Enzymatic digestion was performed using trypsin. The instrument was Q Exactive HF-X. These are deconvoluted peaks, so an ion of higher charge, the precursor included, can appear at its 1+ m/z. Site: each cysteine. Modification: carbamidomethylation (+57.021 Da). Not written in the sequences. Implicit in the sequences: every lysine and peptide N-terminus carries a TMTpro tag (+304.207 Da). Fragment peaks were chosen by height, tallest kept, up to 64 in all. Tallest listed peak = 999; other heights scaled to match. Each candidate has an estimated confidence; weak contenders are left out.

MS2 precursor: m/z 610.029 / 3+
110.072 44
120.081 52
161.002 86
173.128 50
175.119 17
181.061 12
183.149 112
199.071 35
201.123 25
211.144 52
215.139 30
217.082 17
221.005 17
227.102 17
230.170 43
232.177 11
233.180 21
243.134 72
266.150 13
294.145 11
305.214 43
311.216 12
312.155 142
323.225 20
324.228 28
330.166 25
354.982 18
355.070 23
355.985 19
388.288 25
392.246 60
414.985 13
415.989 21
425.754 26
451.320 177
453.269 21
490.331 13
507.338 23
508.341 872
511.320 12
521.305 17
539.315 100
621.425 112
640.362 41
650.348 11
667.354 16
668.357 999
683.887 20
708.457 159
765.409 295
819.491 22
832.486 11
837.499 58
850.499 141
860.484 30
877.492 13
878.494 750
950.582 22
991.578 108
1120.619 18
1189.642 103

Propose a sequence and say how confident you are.
SFEPILESLGK
Probability correct: 99%
Not ruled out: none

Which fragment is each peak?
451.320 y(1), 508.341 y(2), 621.425 y(3), 311.216 y(3)++, 708.457 y(4), 837.499 y(5), 950.582 y(6), 392.246 b(1), 539.315 b(2), 668.357 b(3), 765.409 b(4), 878.494 b(5), 991.578 b(6), 1120.619 b(7), 490.331 y(2)-H2O, 819.491 y(5)-H2O, 521.305 b(2)-H2O, 650.348 b(3)-H2O, 860.484 b(5)-H2O, 1189.642 b(8)-H2O, 511.320 a(2), 640.362 a(3), 850.499 a(5), 173.128 int(SL-CO), 183.149 int(PI-CO), 199.071 int(ES-H2O), 201.123 int(SL), 211.144 int(PI), 215.139 int(LE-CO), 217.082 int(ES), 227.102 int(EP), 243.134 int(LE), 312.155 int(LES-H2O), 324.228 int(PIL), 330.166 int(LES), 453.269 int(EPIL), 120.081 imm(F), 305.214 cleaved tag

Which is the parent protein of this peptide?
Coiled-coil and C2 domain-containing protein 1B (CC2D1A, A0A9F2NQG2), residues 337 to 347.

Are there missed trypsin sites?
None present.

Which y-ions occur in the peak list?
y1, y2, y3, y4, y5 and y6.

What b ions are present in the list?
b1, b2, b3, b4, b5, b6 and b7.